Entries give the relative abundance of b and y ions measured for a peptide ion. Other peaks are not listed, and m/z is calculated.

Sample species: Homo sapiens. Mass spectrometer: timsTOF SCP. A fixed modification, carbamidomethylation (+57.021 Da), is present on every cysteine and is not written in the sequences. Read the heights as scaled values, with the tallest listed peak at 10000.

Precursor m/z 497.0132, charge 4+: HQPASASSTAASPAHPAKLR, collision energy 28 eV
266.12 (3030) b2
288.20 (3486) y2
361.23 (10000) y6++
416.30 (4399) y3
434.21 (2400) b4
445.27 (4285) y8++
487.34 (1257) y4
521.25 (1600) b5
524.31 (3601) y10++
559.83 (5542) y11++
584.39 (8516) y5
592.28 (3999) b6
679.32 (2856) b7
721.45 (2515) y6
792.48 (1086) y7
889.54 (2971) y8
1047.61 (1086) y10

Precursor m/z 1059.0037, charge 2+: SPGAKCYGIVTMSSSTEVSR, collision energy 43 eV
242.11 (10000) b3
678.34 (5425) y6
764.34 (5000) b7
852.41 (2659) y8
934.45 (6914) b9

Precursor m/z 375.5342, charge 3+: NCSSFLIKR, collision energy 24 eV
265.19 (4031) y4++
275.08 (5273) b2
303.21 (6470) y2
338.73 (5474) y5++
382.24 (5820) y6++
416.30 (8506) y3
425.76 (2737) y7++
505.78 (5474) y8++
529.38 (10000) y4
676.45 (5425) y5
763.48 (2090) y6
850.51 (2488) y7

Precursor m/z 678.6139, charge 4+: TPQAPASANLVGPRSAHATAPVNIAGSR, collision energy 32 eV
262.15 (2500) y2
327.17 (6099) b3
390.21 (3401) y4
398.20 (5098) b4
407.23 (9502) y8++
503.29 (5498) y5
566.29 (7798) b6
597.32 (8398) y12++
617.34 (8101) y6
653.33 (3601) b7
716.40 (2300) y7
724.36 (5098) b8
802.93 (7100) y16++
813.46 (4800) y8
831.45 (10000) y17++
838.41 (4800) b9
880.98 (4700) y18++
884.49 (4199) y9
950.00 (7202) b20++
951.49 (4099) b10
985.54 (4500) y10
1056.58 (1100) y11

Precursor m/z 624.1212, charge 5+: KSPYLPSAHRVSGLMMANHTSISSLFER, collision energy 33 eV
304.16 (2412) y2
313.19 (2563) b3
426.23 (2764) y7++
451.23 (10000) y3
476.25 (3518) b4
520.27 (452) y9++
564.31 (2864) y4
588.80 (3518) y10++
589.33 (4070) b5
618.85 (2061) b11++
651.35 (1709) y5
662.36 (503) b12++
681.34 (2261) y12++
738.38 (2211) y6
746.86 (3567) y13++
747.41 (2815) b14++
812.38 (2915) y14++
844.46 (1508) b8
851.46 (2462) y7
938.49 (2712) y8
940.95 (1105) y17++
990.49 (2764) y18++
1039.54 (2061) y9
1176.60 (2563) y10

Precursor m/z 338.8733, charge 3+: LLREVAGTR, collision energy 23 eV
333.19 (5942) y3
394.72 (10000) y7++
404.23 (5942) y4
451.26 (7246) y8++
512.32 (8262) b4
611.39 (9854) b5
632.34 (5508) y6

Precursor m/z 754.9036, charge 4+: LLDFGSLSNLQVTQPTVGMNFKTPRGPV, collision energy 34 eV
342.20 (4561) b3
489.27 (1840) b4
508.29 (1680) y9++
525.31 (4480) y5
546.29 (4319) b5
573.81 (6479) y10++
602.32 (4800) y11++
626.36 (6079) y6
633.32 (3359) b6
651.85 (1760) y12++
746.41 (2959) b7
750.90 (10000) y14++
754.46 (3921) y7
814.93 (5762) y15++
833.44 (1680) b8
865.46 (3921) y16++
901.53 (2000) y8
914.99 (1920) y17++
947.48 (720) b9
1015.57 (960) y9
1060.57 (2159) b10

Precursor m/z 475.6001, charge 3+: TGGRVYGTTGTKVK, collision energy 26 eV
246.18 (3516) y2
317.20 (7422) y6++
372.20 (5469) b4
374.28 (6641) y3
471.27 (3672) b5
475.32 (3125) y4
477.77 (10000) y9++
532.35 (4609) y5
633.39 (4219) y6
633.86 (6641) y12++
634.33 (7969) b6
662.37 (5000) y13++
691.35 (4688) b7
734.44 (6328) y7
791.46 (3750) y8
792.40 (4375) b8
950.47 (2891) b10
954.53 (2812) y9
1051.52 (3281) b11

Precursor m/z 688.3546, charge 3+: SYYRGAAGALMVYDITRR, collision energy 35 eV
251.10 (5674) b2
273.18 (10000) y4++
385.19 (5249) b7++
412.22 (7090) y6++
413.70 (4680) b8++
432.27 (3191) y3
449.21 (709) b9++
461.76 (4114) y7++
527.28 (4680) y8++
545.35 (4609) y4
570.27 (3689) b4
571.28 (5532) b11++
620.81 (6240) b12++
647.85 (1631) y11++
660.38 (3972) y5
683.37 (3545) y12++
747.40 (5747) y14++
823.44 (4609) y6
825.45 (4397) y15++
826.38 (4893) b8
897.42 (4609) b9
906.98 (6665) y16++
922.51 (2128) y7
1010.51 (3049) b10
1141.55 (2766) b11

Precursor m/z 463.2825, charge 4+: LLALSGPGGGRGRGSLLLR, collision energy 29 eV
201.15 (4856) y3++
227.18 (6592) b2
257.69 (7100) y4++
288.20 (7754) y2
401.29 (6450) y3
436.28 (4058) y8++
514.37 (3984) y4
599.86 (3696) y12++
601.40 (2971) y5
625.36 (4565) b14++
648.39 (4492) y13++
658.42 (7681) y6
668.88 (10000) b15++
676.90 (5288) y14++
720.41 (6157) y15++
725.42 (3623) b16++
766.45 (2537) b9
776.96 (2319) y16++
812.47 (4421) y17++
814.53 (2029) y7